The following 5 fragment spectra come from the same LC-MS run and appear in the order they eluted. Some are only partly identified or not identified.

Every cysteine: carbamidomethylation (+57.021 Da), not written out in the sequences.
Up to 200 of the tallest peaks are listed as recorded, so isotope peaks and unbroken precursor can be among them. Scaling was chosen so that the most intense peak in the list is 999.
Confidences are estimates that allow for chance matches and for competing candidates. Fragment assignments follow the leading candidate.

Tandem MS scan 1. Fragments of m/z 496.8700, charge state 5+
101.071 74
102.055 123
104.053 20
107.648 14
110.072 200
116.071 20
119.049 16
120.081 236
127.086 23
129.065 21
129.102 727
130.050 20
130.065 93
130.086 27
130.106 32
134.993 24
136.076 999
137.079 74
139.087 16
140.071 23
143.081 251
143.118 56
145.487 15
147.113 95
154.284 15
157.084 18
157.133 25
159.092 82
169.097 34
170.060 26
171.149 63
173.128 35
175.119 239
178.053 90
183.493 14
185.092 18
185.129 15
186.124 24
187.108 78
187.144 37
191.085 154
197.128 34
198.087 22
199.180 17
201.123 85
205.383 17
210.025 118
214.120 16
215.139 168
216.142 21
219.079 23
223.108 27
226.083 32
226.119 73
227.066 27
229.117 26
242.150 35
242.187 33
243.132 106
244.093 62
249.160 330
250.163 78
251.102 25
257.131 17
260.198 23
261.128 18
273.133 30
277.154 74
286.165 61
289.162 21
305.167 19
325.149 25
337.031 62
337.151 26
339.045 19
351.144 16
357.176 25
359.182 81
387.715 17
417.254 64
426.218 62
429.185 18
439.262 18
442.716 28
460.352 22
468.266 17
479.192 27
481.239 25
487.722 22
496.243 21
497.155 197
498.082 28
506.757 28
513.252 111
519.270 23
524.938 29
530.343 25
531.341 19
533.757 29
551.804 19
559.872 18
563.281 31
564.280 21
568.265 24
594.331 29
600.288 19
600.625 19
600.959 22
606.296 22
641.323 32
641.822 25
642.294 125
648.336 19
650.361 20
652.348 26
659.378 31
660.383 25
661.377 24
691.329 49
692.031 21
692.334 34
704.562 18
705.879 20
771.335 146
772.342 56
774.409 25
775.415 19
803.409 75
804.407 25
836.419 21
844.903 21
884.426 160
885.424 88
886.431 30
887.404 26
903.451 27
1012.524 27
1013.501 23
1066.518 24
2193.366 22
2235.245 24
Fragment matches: y1 = 175.119 | y2 = 289.162 | y3 = 426.218 | y4 = 513.252 | y4++ = 257.131 | y5 = 642.294 | y6 = 771.335 | y7 = 884.426 | y7++ = 442.716 | y8 = 1012.524 | y8++ = 506.757 | y13++ = 803.409 | b2 = 277.154 | a2 = 249.160 | internal HTLE = 481.239 | E immonium = 102.055 | H immonium = 110.072 | Y immonium = 136.076 | Y immonium 13C = 137.079 | a2 13C = 250.163 | y6 13C = 772.342 | y7 13C = 885.424 | y7 13C2 = 886.431
Interpretation: LYLEN(deam)KIHTLELKLEESHNR
Confidence in the match: 0.80
Not ruled out: LYLENKIHTLELKLEESHNR picked at isotope +1, 0.20
A deamidated peptide is hard to tell from a heavier isotope of the unmodified one.

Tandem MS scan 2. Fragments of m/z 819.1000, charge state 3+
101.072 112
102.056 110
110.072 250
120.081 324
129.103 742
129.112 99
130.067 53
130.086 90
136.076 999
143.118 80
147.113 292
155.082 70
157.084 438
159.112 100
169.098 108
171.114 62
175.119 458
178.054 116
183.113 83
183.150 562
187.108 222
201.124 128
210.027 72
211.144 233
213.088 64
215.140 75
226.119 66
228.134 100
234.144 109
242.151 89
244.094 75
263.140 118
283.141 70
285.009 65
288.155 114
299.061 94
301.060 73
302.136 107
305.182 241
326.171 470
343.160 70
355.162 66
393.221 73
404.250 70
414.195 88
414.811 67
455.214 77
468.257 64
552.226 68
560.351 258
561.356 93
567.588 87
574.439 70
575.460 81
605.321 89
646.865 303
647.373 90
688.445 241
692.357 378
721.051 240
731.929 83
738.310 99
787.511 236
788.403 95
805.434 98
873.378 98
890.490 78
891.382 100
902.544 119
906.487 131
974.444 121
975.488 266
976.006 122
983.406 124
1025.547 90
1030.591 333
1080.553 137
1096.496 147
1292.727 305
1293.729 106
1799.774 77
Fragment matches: y1 = 175.119 | y5 = 560.351 | y6 = 688.445 | y7 = 787.511 | y8 = 902.544 | y9 = 1030.591 | y11 = 1292.727 | y11++ = 646.865 | y13++ = 731.929 | y17++ = 975.488 | y19++ = 1080.553 | a2 = 155.082 | internal PLD = 326.171 | internal VQD = 343.160 | internal NEGI = 414.195 | internal PLDE = 455.214 | Q immonium = 101.072 | E immonium = 102.056 | R immonium = 129.112 | Y immonium = 136.076 | y5 13C = 561.356 | y11++ 13C = 647.373 | y11 13C = 1293.729
Interpretation: (pyro)-QAIPLDENEGIYVQDVKTGKVR
Confidence in the match: 0.90
Not ruled out: nothing close
Elemental formula: C108H175N29O36
Calculated monoisotopic mass: 2454.2755 Da
Backbone bonds with an ion: 10 of 21

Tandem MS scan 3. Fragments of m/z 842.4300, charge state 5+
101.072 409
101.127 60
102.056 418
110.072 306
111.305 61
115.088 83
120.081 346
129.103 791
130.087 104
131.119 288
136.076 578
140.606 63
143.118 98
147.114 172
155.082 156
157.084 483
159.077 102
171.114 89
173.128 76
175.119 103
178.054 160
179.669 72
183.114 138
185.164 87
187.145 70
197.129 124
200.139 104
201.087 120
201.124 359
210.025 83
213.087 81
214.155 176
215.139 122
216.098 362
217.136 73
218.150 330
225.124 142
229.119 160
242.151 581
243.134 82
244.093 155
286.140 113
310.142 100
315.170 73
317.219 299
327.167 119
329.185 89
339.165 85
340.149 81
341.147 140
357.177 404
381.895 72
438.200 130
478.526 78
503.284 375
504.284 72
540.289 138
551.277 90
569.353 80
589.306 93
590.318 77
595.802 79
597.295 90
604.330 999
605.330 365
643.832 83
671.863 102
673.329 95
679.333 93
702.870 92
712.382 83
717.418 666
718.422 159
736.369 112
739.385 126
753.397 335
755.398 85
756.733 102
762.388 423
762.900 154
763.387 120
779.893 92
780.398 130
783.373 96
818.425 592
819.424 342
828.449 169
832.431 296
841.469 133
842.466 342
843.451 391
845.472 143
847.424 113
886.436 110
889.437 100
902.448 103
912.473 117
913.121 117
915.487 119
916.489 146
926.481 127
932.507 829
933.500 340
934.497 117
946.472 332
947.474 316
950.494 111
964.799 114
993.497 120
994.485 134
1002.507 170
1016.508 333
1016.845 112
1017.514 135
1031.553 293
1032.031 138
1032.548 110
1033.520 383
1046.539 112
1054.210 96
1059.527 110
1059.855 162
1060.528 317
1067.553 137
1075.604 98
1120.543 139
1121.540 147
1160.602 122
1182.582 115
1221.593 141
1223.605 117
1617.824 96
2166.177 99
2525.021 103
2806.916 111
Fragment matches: y1 = 147.114 | y2 = 218.150 | y3 = 317.219 | y5 = 503.284 | y6 = 604.330 | y7 = 717.418 | y8 = 845.472 | y9 = 932.507 | y11 = 1160.602 | b2 = 242.151 | b3 = 357.177 | b14++ = 783.373 | b15++ = 847.424 | b18++ = 1032.031 | b19++ = 1067.553 | b21++ = 1182.582 | y1-H2O = 129.103 | y1-NH3 = 130.087 | y2-H2O = 200.139 | y2-NH3 = 201.124 | y8-NH3 = 828.449 | y9-NH3 = 915.487 | b2-NH3 = 225.124 | b3-H2O = 339.165 | b3-NH3 = 340.149 | b16-H2O++ = 902.448 | a2 = 214.155 | a3 = 329.185 | internal GEV = 286.140 | Q immonium = 101.072 | E immonium = 102.056 | H immonium = 110.072 | y5 13C = 504.284 | y6 13C = 605.330 | y7 13C = 718.422
Interpretation: LQDLQ(deam)GEKDALHSEKQQIATEKQDLEAEVSQLTGEVAK
Confidence in the match: 0.65
Not ruled out: LQDLQGEKDALHSEKQ(deam)QIATEKQDLEAEVSQLTGEVAK, 0.10; LQDLQGEKDALHSEKQQ(deam)IATEKQDLEAEVSQLTGEVAK, 0.10
Positional isomers that this scan does not fully resolve.

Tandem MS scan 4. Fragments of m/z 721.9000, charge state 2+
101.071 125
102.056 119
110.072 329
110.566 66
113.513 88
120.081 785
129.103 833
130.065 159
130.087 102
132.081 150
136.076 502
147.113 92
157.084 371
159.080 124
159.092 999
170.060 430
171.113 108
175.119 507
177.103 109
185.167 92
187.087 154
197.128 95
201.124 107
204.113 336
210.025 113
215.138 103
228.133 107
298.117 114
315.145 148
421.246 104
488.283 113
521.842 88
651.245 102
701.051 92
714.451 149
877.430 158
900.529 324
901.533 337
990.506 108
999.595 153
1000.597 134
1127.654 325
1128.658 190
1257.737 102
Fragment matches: y1 = 175.119 | y4 = 488.283 | y6 = 714.451 | y7 = 900.529 | y8 = 999.595 | y9 = 1127.654 | b2 = 315.145 | b2-NH3 = 298.117 | Q immonium = 101.071 | E immonium = 102.056 | W immonium = 159.092 | y7 13C = 901.533 | y8 13C = 1000.597 | y9 13C = 1128.658
Interpretation: WQQVWLLALER picked at isotope +1
Confidence in the match: 0.90
Not ruled out: nothing close
Elemental formula: C69H104N18O16
Calculated monoisotopic mass: 1440.7878 Da
Backbone bonds with an ion: 6 of 10

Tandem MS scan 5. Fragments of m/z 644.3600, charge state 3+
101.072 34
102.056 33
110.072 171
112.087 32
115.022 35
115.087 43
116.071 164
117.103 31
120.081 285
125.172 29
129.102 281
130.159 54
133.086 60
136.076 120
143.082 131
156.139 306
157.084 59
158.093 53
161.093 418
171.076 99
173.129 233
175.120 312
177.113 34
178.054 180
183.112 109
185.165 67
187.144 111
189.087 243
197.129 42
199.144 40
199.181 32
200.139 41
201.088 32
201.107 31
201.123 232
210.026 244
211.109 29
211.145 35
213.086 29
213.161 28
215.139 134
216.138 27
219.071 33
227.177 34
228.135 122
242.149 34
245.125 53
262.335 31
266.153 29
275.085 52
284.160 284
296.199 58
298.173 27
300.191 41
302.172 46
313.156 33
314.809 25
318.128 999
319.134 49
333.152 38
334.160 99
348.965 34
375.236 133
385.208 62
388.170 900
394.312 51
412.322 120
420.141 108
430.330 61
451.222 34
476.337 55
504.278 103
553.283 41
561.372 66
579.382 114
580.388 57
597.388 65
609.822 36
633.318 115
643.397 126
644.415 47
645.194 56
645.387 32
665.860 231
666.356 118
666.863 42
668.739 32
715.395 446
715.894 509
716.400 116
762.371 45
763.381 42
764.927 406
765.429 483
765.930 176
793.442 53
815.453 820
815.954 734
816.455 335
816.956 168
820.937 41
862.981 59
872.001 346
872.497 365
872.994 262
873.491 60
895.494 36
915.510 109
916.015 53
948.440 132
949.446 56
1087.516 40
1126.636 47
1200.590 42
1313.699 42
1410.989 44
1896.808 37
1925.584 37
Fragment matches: y1 = 175.120 | y3 = 375.236 | y4 = 504.278 | y5 = 633.318 | y6 = 762.371 | y7 = 948.440 | y10++ = 665.860 | y11++ = 715.395 | y12++ = 764.927 | y13++ = 815.453 | y14++ = 872.001 | y15++ = 915.510 | b2 = 189.087 | b3 = 302.172 | y1-NH3 = 158.093 | y2-NH3 = 245.125 | y8-NH3 = 1087.516 | y9-NH3 = 1200.590 | y10-NH3 = 1313.699 | y14-H2O++ = 862.981 | b2-H2O = 171.076 | b3-H2O = 284.160 | b4-H2O = 385.208 | a2 = 161.093 | internal TVV = 300.191 | E immonium = 102.056 | R-NH3 immonium = 112.087 | y10++ 13C = 666.356 | y10++ 13C2 = 666.863 | y11++ 13C = 715.894 | y11++ 13C2 = 716.400 | y6 13C = 763.381 | y12++ 13C = 765.429 | y12++ 13C2 = 765.930 | y13++ 13C = 815.954 | y13++ 13C2 = 816.455 | y13++ 13C3 = 816.956 | y14++ 13C = 872.497 | y14++ 13C2 = 872.994 | y14++ 13C3 = 873.491 | y15++ 13C = 916.015 | y7 13C = 949.446
Interpretation: TSLTVVLLRWEEELSR
Confidence in the match: 0.99
Not ruled out: nothing close
Elemental formula: C86H143N23O27
Calculated monoisotopic mass: 1930.0524 Da
Backbone bonds with an ion: 12 of 15

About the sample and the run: This sample is of Homo sapiens origin. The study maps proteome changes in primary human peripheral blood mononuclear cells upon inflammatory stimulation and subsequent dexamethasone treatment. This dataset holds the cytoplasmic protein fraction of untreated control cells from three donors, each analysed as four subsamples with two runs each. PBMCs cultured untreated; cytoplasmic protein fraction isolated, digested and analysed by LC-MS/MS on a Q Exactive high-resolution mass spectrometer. Sample conditions: material: peripheral blood mononuclear cells; treatment: untreated control; extract: cytoplasmic proteins; method: LC-MS/MS, Q Exactive. Cleavage enzyme: trypsin. For these spectra the fragmentation method was HCD.